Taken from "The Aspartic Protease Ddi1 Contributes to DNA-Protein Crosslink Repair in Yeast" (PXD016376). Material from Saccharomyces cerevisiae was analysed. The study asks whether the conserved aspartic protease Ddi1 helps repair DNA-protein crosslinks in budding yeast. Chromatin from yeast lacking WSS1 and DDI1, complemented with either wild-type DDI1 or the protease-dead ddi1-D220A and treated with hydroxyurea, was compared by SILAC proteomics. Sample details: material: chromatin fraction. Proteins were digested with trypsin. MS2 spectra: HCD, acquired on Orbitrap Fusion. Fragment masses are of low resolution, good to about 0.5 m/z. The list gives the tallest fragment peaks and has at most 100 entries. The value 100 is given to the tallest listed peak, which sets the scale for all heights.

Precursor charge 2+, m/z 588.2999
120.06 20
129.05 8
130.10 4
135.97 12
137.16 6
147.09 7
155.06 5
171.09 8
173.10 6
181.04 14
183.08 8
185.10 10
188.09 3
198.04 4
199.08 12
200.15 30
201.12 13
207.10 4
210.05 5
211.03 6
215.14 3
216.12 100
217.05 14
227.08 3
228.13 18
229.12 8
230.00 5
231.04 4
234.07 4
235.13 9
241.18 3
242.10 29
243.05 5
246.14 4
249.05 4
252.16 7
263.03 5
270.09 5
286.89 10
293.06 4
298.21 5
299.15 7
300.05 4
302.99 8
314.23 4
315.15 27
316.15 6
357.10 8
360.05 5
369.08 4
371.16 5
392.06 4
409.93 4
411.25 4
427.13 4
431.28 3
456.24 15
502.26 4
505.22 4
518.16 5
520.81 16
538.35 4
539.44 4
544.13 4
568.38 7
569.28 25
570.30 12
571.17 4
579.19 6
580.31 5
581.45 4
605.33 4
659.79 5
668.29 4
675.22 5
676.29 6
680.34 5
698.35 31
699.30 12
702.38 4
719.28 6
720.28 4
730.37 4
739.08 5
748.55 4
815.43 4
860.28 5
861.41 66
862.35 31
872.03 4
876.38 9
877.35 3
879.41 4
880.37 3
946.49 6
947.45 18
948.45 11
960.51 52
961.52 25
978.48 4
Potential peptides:
* SQVYEIVDGR[Label:13C(6)15N(4)]: 99%
Formula: C44[13C]6H80N10[15N]4O18
Mass error: -0.4 ppm
Intensity explained: 49%
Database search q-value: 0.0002
Organism: Saccharomyces cerevisiae
Order not shown by the fragments: S1-Q2
What each peak is: 135.97 = imm(Y), 185.10 = y1, 188.09 = a2, 198.04 = b2-H2O, 199.08 = b2-NH3, 216.12 = b2, 242.10 = y2, 298.21 = b3-NH3, 315.15 = b3, 357.10 = y3, 456.24 = y4, 569.28 = y5, 570.30 = y5 iso1, 680.34 = y6-H2O, 698.35 = y6, 699.30 = y6 iso1, 702.38 = b6-H2O, 861.41 = y7, 862.35 = y7 iso1, 960.51 = y8, 961.52 = y8 iso1